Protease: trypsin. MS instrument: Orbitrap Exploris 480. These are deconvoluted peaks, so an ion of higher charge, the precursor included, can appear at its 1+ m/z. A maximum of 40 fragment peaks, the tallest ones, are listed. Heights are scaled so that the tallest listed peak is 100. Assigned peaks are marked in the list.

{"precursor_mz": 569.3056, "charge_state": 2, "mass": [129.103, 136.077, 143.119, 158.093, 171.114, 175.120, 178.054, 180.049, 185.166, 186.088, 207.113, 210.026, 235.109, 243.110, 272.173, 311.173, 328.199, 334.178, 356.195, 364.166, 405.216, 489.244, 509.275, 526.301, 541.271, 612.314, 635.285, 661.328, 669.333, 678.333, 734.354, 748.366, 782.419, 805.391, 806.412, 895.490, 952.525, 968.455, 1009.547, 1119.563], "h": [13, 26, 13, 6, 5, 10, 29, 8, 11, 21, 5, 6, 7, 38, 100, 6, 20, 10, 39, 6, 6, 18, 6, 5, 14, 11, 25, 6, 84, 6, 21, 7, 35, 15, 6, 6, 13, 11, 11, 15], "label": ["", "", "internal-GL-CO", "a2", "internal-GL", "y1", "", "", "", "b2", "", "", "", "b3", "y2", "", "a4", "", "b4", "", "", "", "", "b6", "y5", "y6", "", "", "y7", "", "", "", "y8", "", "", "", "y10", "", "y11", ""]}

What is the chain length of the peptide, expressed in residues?
Residue count: 12.

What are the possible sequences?
[+57.0215]-AGGLLGAGPDPR, probability 90%

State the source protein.
Decreased expression in renal and prostate cancer protein (DERPC, P0CG12), residues 161 to 172.

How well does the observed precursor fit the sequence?
The calculated value is m/z 569.3042, and the resulting error is +2.5 ppm.

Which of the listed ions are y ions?
y1, y2, y5, y6, y7, y8, y10 and y11.